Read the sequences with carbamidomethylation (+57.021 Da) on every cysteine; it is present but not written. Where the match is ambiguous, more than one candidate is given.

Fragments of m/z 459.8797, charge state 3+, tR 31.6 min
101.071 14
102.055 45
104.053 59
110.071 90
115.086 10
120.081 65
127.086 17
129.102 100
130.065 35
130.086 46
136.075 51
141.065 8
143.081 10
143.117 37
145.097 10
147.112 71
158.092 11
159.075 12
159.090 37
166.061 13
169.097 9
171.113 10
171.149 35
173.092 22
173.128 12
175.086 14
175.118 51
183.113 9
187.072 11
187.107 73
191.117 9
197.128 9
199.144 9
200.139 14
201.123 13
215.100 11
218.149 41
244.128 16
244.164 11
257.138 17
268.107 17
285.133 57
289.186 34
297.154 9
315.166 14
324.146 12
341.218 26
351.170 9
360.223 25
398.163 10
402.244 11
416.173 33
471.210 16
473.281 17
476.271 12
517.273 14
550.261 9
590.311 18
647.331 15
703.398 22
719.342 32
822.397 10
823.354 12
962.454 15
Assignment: MFHWEGETAAAK
Estimated probability: 0.99
Next best: n/a
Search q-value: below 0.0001
Taxon: Phaeodactylum tricornutum
Precursor neutral mass: 1376.617 Da
Stretches of unproven order: M1-F2, W4-E5, E7-T8
Peak annotations:
101.071 14 none
102.055 45 immonium E
104.053 59 immonium M
110.071 90 immonium H
115.086 10 none
120.081 65 immonium F
127.086 17 none
129.102 100 y_1-H2O
130.065 35 none
130.086 46 y_1-NH3
136.075 51 none
141.065 8 none
143.081 10 none
143.117 37 none
145.097 10 y_3++
147.112 71 y_1
158.092 11 none
159.075 12 none
159.090 37 immonium W
166.061 13 none
169.097 9 none
171.113 10 none
171.149 35 none
173.092 22 none
173.128 12 none
175.086 14 none
175.118 51 none
183.113 9 none
187.072 11 none
187.107 73 none
191.117 9 none
197.128 9 none
199.144 9 none
200.139 14 y_2-H2O
201.123 13 y_2-NH3
215.100 11 none
218.149 41 y_2
244.128 16 internal TAA
244.164 11 none
257.138 17 none
268.107 17 none
285.133 57 none
289.186 34 y_3
297.154 9 none
315.166 14 y_7-H2O++
324.146 12 none
341.218 26 none
351.170 9 none
360.223 25 y_4
398.163 10 b_3-H2O
402.244 11 none
416.173 33 b_3
471.210 16 internal FHW
473.281 17 none
476.271 12 none
517.273 14 none
550.261 9 y_10++
590.311 18 y_6
647.331 15 y_7
703.398 22 none
719.342 32 none
822.397 10 none
823.354 12 none
962.454 15 y_9

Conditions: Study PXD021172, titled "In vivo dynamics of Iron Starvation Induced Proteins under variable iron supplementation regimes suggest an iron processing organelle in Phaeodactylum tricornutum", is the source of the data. Sample: Phaeodactylum tricornutum. Recorded for this sample: material: cells. Enzyme: trypsin. Recorded on Q Exactive Plus.